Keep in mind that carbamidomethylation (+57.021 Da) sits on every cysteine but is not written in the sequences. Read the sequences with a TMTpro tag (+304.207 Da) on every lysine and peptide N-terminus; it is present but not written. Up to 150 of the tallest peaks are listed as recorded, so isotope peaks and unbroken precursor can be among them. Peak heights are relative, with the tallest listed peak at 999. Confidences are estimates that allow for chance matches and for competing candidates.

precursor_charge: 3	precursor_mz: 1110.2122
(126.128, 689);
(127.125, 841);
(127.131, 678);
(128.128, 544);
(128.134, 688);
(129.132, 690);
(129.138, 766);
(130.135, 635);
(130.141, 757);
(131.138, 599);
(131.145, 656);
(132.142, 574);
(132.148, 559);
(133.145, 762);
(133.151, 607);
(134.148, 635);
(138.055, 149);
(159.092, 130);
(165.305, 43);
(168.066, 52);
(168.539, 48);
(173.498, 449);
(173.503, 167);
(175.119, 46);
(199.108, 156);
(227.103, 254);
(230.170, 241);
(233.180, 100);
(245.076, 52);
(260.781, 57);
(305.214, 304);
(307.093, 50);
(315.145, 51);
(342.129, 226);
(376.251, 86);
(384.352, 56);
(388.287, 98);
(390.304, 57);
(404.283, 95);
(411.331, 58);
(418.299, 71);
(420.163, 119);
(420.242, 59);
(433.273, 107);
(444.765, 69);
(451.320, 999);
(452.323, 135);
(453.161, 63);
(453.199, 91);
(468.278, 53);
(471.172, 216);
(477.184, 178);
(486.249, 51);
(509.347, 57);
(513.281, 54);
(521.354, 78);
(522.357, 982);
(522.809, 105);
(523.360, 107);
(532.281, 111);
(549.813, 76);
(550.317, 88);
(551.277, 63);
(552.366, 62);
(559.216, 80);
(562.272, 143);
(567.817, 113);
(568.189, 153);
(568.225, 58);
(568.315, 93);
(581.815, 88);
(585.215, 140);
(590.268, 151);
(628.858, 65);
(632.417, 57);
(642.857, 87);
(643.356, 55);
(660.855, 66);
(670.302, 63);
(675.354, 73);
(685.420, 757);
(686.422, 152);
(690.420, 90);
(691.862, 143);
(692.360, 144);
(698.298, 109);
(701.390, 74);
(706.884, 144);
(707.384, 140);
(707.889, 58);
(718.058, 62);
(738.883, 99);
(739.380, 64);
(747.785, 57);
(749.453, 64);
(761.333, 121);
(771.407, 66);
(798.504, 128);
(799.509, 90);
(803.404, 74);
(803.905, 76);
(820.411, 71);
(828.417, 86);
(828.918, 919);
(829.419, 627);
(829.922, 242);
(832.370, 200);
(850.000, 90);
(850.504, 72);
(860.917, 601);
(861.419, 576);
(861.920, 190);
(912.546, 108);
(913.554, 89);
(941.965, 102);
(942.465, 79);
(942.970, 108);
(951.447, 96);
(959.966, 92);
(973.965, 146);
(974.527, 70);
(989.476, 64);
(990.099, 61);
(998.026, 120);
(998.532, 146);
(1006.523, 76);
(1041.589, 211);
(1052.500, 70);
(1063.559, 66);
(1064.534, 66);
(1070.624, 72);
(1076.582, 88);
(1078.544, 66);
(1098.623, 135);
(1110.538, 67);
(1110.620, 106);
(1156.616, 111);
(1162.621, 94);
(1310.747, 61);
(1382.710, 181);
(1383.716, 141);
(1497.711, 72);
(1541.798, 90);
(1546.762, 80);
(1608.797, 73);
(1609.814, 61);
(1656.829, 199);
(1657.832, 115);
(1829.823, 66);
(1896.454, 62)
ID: QREPTM[+15.9949]VWQEDPEPEDENLYAK (99%)
Molecular formula: C133[13C]14H224N32[15N]4O49S; Monoisotopic mass: 3327.6215 Da; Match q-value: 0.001; Measured neutral mass: 3327.615 Da; Stretches of unproven order: R2-M6, W8-Q9, P12-E13, P14-E15
Fragment annotation: reporter ion (126.128), reporter ion (127.125), reporter ion (127.131), reporter ion (128.128), reporter ion (128.134), reporter ion (129.132), reporter ion (129.138), reporter ion (130.135), reporter ion (130.141), reporter ion (131.138), reporter ion (131.145), reporter ion (132.142), reporter ion (132.148), reporter ion (133.145), reporter ion (133.151), reporter ion (134.148), imm(W) (159.092), cleaved tag (305.214), internal-EDP (342.129), b1 (433.273), y1 (451.320), y1 13C (452.323), internal-PEPE (453.199), internal-EDPE (471.172), y2 (522.357), y2 13C (523.360), b6++ (532.281), internal-WQED (559.216), internal-PEPED (568.225), b7++ (581.815), internal-PEDEN (585.215), y3 (685.420), y3 13C (686.422), a3 (690.420), y9++ (691.862), y9++ 13C (692.360), internal-PEDENL (698.298), b3-NH3 (701.390), b9++ (738.883), b9++ 13C (739.380), y4 (798.504), y4 13C (799.509), b10++ (803.404), b10++ 13C (803.905), b11++ (860.917), b11++ 13C (861.419), b11++ 13C2 (861.920), y5 (912.546), y5 13C (913.554), b13++ (973.965), y6 (1041.589), b6 (1063.559), b7-CH4SO (1098.623), y7 (1156.616), b7 (1162.621), y9 (1382.710), y9 13C (1383.716), b10-CH4SO (1541.798), y11 (1608.797), b11-CH4SO (1656.829), b11-CH4SO 13C (1657.832)

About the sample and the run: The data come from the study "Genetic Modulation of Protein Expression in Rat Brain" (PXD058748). The sample was prepared from Rattus norvegicus. Experimental condition: material: whole brain. The proteins had been digested by trypsin. The instrument was Orbitrap Fusion, and the fragmentation method was HCD.